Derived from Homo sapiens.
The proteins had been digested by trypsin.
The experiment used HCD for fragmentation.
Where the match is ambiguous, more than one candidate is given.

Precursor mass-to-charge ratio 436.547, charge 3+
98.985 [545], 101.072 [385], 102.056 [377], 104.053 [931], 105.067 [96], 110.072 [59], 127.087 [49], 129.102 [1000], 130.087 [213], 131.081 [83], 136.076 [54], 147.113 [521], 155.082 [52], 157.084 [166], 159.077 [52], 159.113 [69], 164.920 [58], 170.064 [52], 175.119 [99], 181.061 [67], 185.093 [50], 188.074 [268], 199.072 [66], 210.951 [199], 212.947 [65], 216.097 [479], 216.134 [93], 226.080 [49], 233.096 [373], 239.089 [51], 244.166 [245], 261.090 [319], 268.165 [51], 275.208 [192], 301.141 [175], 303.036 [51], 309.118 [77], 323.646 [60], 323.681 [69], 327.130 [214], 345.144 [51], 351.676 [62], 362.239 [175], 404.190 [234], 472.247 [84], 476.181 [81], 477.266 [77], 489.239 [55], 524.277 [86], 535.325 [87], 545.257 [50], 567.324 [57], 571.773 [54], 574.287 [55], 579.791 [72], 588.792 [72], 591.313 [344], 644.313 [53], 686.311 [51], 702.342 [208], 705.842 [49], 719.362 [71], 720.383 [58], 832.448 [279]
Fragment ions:
129.102  y1-H2O
104.053  immonium M
147.113  y1
216.097  int. SQ
101.072  immonium Q
102.056  immonium E
233.096  a2
591.313  y5
261.090  b2
832.448  y7
130.087  y1-NH3
702.342  y6-NH3
275.208  y2
362.239  y3
216.134  int. SK
524.277  y9^2
472.247  y8-NH3^2
476.181  b4
477.266  y4
579.791  y10-H2O^2
588.792  y10^2
719.362  y6
351.676  y6-NH3^2
574.287  y5-NH3
Hits:
#1 MESQLQNDSKK (prob. 0.99)
Protein match: Structural maintenance of chromosomes protein 4 (SMC4, Q9NTJ3) | Precursor neutral mass: 1306.619 Da | Order not shown by the fragments: S3-Q4